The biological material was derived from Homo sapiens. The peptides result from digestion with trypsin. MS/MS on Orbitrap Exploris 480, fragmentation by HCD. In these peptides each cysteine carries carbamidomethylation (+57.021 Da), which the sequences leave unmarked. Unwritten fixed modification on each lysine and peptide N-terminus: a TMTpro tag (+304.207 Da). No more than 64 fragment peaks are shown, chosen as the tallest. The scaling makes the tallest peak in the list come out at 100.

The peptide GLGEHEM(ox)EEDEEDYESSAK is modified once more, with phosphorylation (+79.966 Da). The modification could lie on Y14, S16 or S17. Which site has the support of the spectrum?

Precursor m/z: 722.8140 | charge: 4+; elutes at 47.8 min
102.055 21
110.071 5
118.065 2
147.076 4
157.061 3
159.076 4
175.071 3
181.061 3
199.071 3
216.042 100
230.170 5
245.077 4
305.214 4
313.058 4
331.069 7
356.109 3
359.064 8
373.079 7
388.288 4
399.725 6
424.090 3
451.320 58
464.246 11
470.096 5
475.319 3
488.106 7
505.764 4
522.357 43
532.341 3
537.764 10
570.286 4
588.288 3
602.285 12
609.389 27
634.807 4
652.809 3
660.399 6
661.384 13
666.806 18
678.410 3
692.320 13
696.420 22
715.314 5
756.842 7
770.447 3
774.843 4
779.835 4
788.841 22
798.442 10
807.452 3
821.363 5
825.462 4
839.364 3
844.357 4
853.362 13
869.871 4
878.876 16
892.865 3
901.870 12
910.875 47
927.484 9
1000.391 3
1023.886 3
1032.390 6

Site = Y14; peptide = GLGEHEM(ox)EEDEEDY(ph)ESSAK. Ion evidence (y4 at 696.420, y5 at 825.462 and b14^2 at 1032.390) fits Y14, not S16. For y3 at 609.389, y4 at 696.420 and b14^2 at 1032.390, Y14 gives a match and placement on S17 gives none.

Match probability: 0.99
Labelled peaks: y1 at 451.320; y2 at 522.357; y3 at 609.389; y4 at 696.420; y5 at 825.462; b2 at 475.319; b3 at 532.341; b4 at 661.384; b5 at 798.442; b5^2 at 399.725; b6 at 927.484; b6^2 at 464.246; b7^2 at 537.764; b8^2 at 602.285; b9^2 at 666.806; b11^2 at 788.841; b12^2 at 853.362; b13^2 at 910.875; b14^2 at 1032.390; y4-H2O at 678.410; y5-H2O at 807.452; b10-H2O^2 at 715.314; b11-H2O^2 at 779.835; b12-H2O^2 at 844.357; b13-H2O^2 at 901.870; a5 at 770.447; internal-SS-CO at 147.076; internal-SS-H2O at 157.061; internal-SA at 159.076; internal-SS at 175.071; internal-ED at 245.077; internal-DY(ph)-CO at 331.069; internal-DY(ph) at 359.064; internal-Y(ph)E at 373.079; internal-EDY(ph)-H2O at 470.096; internal-EDY(ph) at 488.106; immonium E at 102.055; immonium H at 110.071; immonium Y(ph) at 216.042; cleaved tag at 305.214